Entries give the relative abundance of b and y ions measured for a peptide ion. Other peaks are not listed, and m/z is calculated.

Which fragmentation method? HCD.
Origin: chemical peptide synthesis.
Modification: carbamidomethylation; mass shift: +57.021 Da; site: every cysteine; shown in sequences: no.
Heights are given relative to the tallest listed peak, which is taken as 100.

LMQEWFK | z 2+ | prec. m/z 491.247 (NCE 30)
147.113	34	y1
245.132	17	b2
294.181	16	y2
434.705	12	y6++
480.261	35	y3
609.303	17	y4
737.362	100	y5
868.402	65	y6

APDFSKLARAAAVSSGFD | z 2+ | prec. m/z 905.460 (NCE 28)
169.097	8	b2
281.113	22	y2
284.124	19	b3
338.135	10	y3
425.167	18	y4
431.193	16	b4
512.199	45	y5
518.225	12	b5
564.812	6	b11++
600.330	32	b12++
611.267	16	y6
646.320	13	b6
649.864	74	b13++
682.304	17	y7
693.380	41	b14++
736.896	26	b15++
753.341	6	y8
759.404	16	b7
763.902	22	y15++
765.407	57	b16++
821.415	19	y16++
830.441	18	b8
838.941	100	b17++
869.942	37	y17++
980.480	12	y10
986.542	11	b9
1051.517	32	y11
1057.579	9	b10
1128.616	34	b11
1164.601	27	y12
1199.653	31	b12
1292.696	10	y13
1298.722	60	b13
1379.728	13	y14
1385.754	8	b14
1472.786	6	b15
1529.807	9	b16
1641.823	6	y16

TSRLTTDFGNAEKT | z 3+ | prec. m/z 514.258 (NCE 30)
120.066	22	y1
189.087	5	b2
248.160	26	y2
280.164	4	b5++
281.645	3	y5++
310.156	2	y6++
345.188	6	b3
377.203	12	y3
383.690	13	y7++
388.201	22	b7++
448.240	27	y4
458.272	7	b4
461.735	3	b8++
490.246	4	b9++
547.267	4	b10++
559.320	21	b5
562.283	21	y5
582.786	6	b11++
619.305	65	y6
660.367	13	b6
676.844	2	y12++
720.360	7	y13++
766.373	21	y7
775.394	100	b7
881.400	11	y8
922.463	9	b8
979.484	10	b9
982.448	3	y9
1093.527	2	b10
1293.607	2	b12

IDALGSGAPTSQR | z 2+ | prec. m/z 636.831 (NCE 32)
175.119	4	y1
229.118	47	b2
300.155	74	b3
303.178	2	y2
390.210	2	y3
413.239	3	b4
487.257	1	y10++
491.257	2	y4
588.310	46	y5
659.347	9	y6
716.369	30	y7
803.401	27	y8
860.422	100	y9
973.506	14	y10
1044.543	7	y11
1159.570	5	y12

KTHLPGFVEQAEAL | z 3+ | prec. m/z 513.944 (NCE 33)
132.102	100	y1
203.139	65	y2
230.150	2	b2
332.182	1	y3
367.209	5	b3
391.221	11	b7++
440.756	28	b8++
480.293	34	b4
505.277	39	b9++
531.277	3	y5
569.306	54	b10++
577.346	1	b5
604.825	45	b11++
634.367	2	b6
655.841	3	y12++
669.346	15	b12++
704.865	3	b13++
781.436	11	b7
880.504	11	b8
1009.547	11	b9
1137.605	3	b10
1208.642	2	b11

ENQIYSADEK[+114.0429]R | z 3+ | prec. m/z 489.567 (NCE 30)
175.119	16	y1
209.132	2	y2++
244.093	11	b2
273.653	2	y3++
331.167	12	y4++
366.685	18	y5++
372.151	35	b3
410.201	30	y6++
417.257	36	y2
485.235	22	b4
491.733	50	y7++
546.299	44	y3
548.275	6	y8++
612.304	3	y9++
648.299	3	b5
661.326	100	y4
732.363	73	y5
735.331	2	b6
819.396	91	y6
982.459	27	y7
1095.543	2	y8

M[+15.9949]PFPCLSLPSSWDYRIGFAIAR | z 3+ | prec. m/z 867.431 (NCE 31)
175.119	5	y1
245.095	17	b2
392.164	23	b3
533.811	22	y9++
634.367	2	y6
727.881	1	y12++
747.451	1	y7
771.397	1	y13++
819.923	33	y14++
876.465	8	y15++
919.981	25	y16++
976.523	15	y17++
1056.538	16	y18++
1066.616	6	y9
1105.065	100	y19++
1178.599	11	y20++
1227.125	3	y21++

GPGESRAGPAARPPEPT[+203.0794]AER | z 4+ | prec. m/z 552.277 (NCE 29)
155.081	8	b2
175.119	1	y1
212.103	2	b3
341.146	1	b4
554.286	1	b12++
622.654	17	y16+++
663.836	1	y10++
665.668	8	y17+++
679.326	1	y4
684.675	100	y18+++
699.355	2	y11++
712.337	2	b8
717.026	2	y19+++
747.881	3	y12++
776.378	2	y5

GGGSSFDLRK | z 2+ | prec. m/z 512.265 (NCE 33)
115.050	28	b2
147.113	16	y1
172.072	30	b3
259.104	21	b4
303.214	16	y2
339.700	12	y5++
346.136	7	b5
383.216	41	y6++
416.298	100	y3
426.732	52	y7++
439.212	2	b9++
455.243	59	y8++
483.754	46	y9++
493.204	1	b6
531.325	75	y4
608.231	4	b7
678.393	79	y5
765.425	80	y6
852.457	20	y7
877.416	7	b9
909.479	16	y8

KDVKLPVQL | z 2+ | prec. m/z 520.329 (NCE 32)
132.102	21	y1
244.129	21	b2
260.160	47	y2
292.692	1	b5++
341.218	18	b6++
343.198	31	b3
359.229	5	y3
390.753	33	b7++
454.782	33	b8++
456.282	100	y4
471.293	21	b4
569.366	17	y5
584.377	54	b5
681.429	9	b6
697.461	13	y6
780.498	52	b7
908.556	8	b8
911.556	22	y8